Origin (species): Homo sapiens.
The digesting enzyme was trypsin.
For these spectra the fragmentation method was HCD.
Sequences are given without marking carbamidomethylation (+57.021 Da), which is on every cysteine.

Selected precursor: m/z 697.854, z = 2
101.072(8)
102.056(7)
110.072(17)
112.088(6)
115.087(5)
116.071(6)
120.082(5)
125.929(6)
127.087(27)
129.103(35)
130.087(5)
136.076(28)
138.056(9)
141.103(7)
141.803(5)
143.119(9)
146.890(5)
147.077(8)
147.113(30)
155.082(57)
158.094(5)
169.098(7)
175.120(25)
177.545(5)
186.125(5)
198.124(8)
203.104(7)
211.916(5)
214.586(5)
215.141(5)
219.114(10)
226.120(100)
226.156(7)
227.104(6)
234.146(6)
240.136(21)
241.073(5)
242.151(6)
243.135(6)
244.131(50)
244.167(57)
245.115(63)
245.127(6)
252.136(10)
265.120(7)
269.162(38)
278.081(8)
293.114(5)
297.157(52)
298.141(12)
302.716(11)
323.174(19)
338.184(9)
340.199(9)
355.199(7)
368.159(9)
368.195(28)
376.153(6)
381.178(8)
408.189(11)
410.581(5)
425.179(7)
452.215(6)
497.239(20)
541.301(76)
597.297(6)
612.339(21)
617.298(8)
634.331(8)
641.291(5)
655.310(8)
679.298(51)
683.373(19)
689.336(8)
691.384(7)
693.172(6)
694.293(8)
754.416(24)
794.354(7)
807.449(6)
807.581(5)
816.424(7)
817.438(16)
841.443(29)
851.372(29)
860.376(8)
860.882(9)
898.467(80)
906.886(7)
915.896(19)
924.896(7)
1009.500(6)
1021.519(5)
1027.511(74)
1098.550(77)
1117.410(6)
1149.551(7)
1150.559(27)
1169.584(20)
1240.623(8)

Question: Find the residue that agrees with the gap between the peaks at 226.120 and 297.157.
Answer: A gap of 71.037 fits alanine (A), residue mass 71.037.

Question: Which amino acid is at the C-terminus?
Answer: Lysine, i.e. K.

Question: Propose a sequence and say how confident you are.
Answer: GPAAAQ(deam)GSAAAPAEPK, almost certain

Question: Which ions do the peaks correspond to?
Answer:
147.113 → y1
244.167 → y2
541.301 → y5
612.339 → y6
683.373 → y7
754.416 → y8
841.443 → y9
898.467 → y10
1027.511 → y11
1098.550 → y12
1169.584 → y13
1240.623 → y14
155.082 → b2
226.120 → b3
297.157 → b4
368.195 → b5
497.239 → b6
641.291 → b8
129.103 → y1-H2O
130.087 → y1-NH3
226.156 → y2-H2O
355.199 → y3-H2O
1009.500 → y11-H2O
127.087 → a2
198.124 → a3
269.162 → a4
340.199 → a5
689.336 → prec-NH3^2
141.103 → internal PA-CO
169.098 → internal PA
227.104 → internal EP
240.136 → internal PAA
298.141 → internal PAE
102.056 → immonium E

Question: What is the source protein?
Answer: Ubiquilin-2 (UBQLN2, Q9UHD9), residues 16 to 31.

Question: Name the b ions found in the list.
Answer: b2, b3, b4, b5, b6 and b8.